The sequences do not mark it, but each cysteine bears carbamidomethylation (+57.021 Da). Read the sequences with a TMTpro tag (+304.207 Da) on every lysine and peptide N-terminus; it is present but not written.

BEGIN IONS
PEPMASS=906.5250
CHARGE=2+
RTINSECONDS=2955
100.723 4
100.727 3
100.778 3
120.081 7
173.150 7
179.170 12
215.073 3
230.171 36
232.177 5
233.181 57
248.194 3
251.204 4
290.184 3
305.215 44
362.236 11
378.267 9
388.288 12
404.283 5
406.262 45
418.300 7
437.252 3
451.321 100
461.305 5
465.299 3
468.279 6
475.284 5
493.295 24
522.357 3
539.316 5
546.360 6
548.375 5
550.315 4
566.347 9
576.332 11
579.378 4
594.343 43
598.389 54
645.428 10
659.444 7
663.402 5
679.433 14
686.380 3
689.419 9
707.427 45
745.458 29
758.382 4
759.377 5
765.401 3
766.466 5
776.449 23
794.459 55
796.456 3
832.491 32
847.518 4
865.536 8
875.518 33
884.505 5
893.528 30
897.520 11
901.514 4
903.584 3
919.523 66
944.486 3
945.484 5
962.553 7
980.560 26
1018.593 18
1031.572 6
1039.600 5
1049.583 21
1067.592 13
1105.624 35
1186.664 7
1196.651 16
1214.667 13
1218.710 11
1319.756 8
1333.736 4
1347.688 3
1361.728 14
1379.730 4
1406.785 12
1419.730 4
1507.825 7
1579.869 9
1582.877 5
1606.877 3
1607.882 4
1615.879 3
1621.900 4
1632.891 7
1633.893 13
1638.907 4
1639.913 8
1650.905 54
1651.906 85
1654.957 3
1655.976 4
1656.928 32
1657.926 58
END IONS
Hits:
1. TSTLSVSSFFK (prob. 99%)
Elemental formula: C71[13C]14H136N14[15N]4O24 | Explained intensity: 61% | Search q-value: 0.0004 | Organism: Homo sapiens | Precursor neutral mass: 1811.035 Da
Peak identities:
- F immonium, 120.081
- whole tag, 305.215
- a1, 378.267
- b1, 406.262
- y1, 451.321
- a2, 465.299
- b2-H2O, 475.284
- b2, 493.295
- a3, 566.347
- b3-H2O, 576.332
- b3, 594.343
- y2, 598.389
- a4, 679.433
- b4-H2O, 689.419
- b4, 707.427
- y3, 745.458
- a5, 766.466
- b5-H2O, 776.449
- b5, 794.459
- y4, 832.491
- a6, 865.536
- b6-H2O, 875.518
- b6, 893.528
- p-H2O(2+), 897.520
- y5-H2O, 901.514
- y5, 919.523
- b7-H2O, 962.553
- b7, 980.560
- y6, 1018.593
- a8, 1039.600
- b8-H2O, 1049.583
- b8, 1067.592
- y7, 1105.624
- a9, 1186.664
- b9-H2O, 1196.651
- b9, 1214.667
- y8, 1218.710
- y9, 1319.756
- a10, 1333.736
- b10, 1361.728
- y10, 1406.785

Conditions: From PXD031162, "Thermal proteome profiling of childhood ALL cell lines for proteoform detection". Organism(s): Homo sapiens. The sample: material: cells; health: childhood B cell precursor acute lymphoblastic leukemia; extract: soluble protein after heat treatment; fraction: 56. Proteolytic enzyme: trypsin. MS2 spectra: HCD, acquired on Q Exactive HF.